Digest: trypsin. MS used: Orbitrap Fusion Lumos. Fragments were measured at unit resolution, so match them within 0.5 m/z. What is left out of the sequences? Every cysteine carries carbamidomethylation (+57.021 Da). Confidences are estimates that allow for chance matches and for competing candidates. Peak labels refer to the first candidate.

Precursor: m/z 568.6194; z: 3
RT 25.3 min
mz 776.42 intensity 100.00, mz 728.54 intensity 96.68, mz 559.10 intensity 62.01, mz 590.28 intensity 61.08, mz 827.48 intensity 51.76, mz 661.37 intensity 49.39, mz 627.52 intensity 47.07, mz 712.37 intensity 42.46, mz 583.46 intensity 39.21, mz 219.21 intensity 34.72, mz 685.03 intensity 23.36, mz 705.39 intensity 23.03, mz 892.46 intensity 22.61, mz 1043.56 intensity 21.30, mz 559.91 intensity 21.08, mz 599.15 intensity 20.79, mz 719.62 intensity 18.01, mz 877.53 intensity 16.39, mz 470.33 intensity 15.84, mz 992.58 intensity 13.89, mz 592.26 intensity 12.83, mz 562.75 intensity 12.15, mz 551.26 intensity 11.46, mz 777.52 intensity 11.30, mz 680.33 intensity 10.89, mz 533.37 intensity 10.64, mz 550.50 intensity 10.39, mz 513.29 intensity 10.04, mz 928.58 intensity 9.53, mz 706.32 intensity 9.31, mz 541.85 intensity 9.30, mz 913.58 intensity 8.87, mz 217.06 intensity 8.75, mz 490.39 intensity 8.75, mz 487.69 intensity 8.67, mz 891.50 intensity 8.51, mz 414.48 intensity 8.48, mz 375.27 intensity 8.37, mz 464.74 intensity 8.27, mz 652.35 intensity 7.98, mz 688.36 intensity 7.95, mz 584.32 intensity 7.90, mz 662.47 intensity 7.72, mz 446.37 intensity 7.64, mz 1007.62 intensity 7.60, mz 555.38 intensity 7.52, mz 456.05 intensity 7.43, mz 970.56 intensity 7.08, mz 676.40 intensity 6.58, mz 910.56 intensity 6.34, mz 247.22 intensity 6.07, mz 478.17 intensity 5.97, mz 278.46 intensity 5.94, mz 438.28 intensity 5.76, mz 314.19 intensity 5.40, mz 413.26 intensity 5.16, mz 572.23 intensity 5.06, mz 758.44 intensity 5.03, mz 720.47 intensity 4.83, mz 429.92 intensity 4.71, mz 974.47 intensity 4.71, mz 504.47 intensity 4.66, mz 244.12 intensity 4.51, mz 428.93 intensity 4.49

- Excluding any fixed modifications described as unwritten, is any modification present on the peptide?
  No modification to report.

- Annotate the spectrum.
  b7 2+: 414.48
y4: 446.37
b8 2+: 464.74
b4: 470.33
b9-H2O 2+: 513.29
y5: 533.37
a5: 555.38
prec-H2O 3+: 562.75
b5: 583.46
b5 isotope: 584.32
y6: 590.28
y7: 661.37
y7 isotope: 662.47
b6: 712.37
y8-H2O: 758.44
y8: 776.42
y8 isotope: 777.52
b7: 827.48
y9: 877.53
b8-H2O: 910.56
b8: 928.58
y10-H2O: 974.47
y10: 992.58
b9: 1043.56

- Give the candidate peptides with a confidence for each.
  IREALEDTDAGSGIEK
Probability correct: 99%

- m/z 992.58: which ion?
  The signal at m/z 992.58 corresponds to y10, namely the last 10 residues (DTDAGSGIEK), charge 1+.

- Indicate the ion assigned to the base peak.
  What appears at m/z 776.42 is y8, namely the last 8 residues (DAGSGIEK), charge 1+.

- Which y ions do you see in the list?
  y4, y5, y6, y7, y8, y9 and y10.